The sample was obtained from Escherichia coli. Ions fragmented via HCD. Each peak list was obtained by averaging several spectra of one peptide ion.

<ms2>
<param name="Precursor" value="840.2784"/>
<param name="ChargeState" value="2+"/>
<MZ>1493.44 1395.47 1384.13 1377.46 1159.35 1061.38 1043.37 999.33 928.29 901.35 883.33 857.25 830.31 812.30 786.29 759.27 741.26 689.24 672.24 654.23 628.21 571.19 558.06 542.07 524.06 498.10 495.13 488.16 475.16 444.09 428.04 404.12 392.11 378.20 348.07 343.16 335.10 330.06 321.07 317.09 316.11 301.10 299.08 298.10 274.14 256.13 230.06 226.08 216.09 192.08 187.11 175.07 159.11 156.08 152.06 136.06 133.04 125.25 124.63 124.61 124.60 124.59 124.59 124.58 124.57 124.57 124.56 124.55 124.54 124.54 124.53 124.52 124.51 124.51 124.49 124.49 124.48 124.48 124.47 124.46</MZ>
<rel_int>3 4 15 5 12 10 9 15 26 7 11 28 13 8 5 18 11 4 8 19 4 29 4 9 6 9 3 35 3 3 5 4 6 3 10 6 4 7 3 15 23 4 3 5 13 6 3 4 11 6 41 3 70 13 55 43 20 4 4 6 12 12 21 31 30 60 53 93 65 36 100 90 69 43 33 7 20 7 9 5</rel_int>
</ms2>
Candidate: SVSSC(+57.02)C(+57.02)AASTT(+79.97)GDC(+57.02)H
Match confidence: 0.80
Alternatives: SVSSC(+57.02)C(+57.02)AAS(+79.97)TTGDC(+57.02)H, 0.10; SVSSC(+57.02)C(+57.02)AAST(+79.97)TGDC(+57.02)H, 0.10
The doubt is over which residue is modified.
Interpreted peaks for the first candidate: 156.08 = y1, 316.11 = y2, 488.16 = y4, 857.25 = y7, 928.29 = y8, 999.33 = y9, 1159.35 = y10, 1493.44 = y13, 187.11 = b2, 274.14 = b3, 298.10 = y2-H2O, 571.19 = y5-H3PO4, 672.24 = y6-H3PO4, 759.27 = y7-H3PO4, 830.31 = y8-H3PO4, 901.35 = y9-H3PO4, 1061.38 = y10-H3PO4, 1395.47 = y13-H3PO4, 256.13 = b3-H2O, 343.16 = b4-H2O, 159.11 = a2, 317.09 = SSC(+57.02)-H2O internal, 335.10 = SSC(+57.02) internal, 392.11 = C(+57.02)C(+57.02)A internal, 495.13 = SSC(+57.02)C(+57.02) internal, 133.04 = imm C(cam)